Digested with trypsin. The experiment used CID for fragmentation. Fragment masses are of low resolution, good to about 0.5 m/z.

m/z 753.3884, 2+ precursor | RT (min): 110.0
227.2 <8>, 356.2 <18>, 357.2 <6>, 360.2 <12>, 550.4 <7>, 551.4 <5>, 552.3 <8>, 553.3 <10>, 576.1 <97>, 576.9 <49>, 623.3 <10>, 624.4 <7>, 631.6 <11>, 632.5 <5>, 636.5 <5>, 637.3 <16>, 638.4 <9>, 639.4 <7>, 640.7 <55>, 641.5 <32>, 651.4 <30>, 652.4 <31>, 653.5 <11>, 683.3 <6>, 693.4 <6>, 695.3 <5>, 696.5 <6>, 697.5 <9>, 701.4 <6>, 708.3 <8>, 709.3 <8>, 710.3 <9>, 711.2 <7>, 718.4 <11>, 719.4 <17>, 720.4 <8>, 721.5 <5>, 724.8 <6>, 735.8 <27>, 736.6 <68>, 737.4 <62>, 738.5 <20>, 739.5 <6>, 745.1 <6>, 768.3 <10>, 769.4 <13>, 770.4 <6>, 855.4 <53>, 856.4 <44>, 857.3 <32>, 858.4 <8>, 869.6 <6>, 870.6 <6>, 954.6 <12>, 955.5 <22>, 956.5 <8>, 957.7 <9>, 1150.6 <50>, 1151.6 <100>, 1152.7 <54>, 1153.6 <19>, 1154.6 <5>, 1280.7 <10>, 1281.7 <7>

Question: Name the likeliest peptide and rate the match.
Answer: LLEPVVSMSDM(ox)LR, probability 99%

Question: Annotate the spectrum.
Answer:
550.4	y4
637.3	y5
768.3	y6
855.4	y7
954.6	y8
1150.6	y10
576.1	y10 2+
640.7	y11 2+
227.2	b2
356.2	b3
552.3	b5
651.4	b6
738.5	b7
869.6	b8
631.6	y11-H2O 2+
357.2	b3 13C
739.5	b7 13C

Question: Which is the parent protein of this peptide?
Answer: Vacuolar protein sorting-associated protein 4B (VPS4B, O75351), residues 404 to 416.

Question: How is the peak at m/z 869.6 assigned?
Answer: The ion b8 accounts for m/z 869.6: the first 8 residues (LLEPVVSM), charge 1+.

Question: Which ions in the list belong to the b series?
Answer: b2, b3, b5, b6, b7 and b8.

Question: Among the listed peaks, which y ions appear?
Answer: y4, y5, y6, y7, y8, y10 and y11.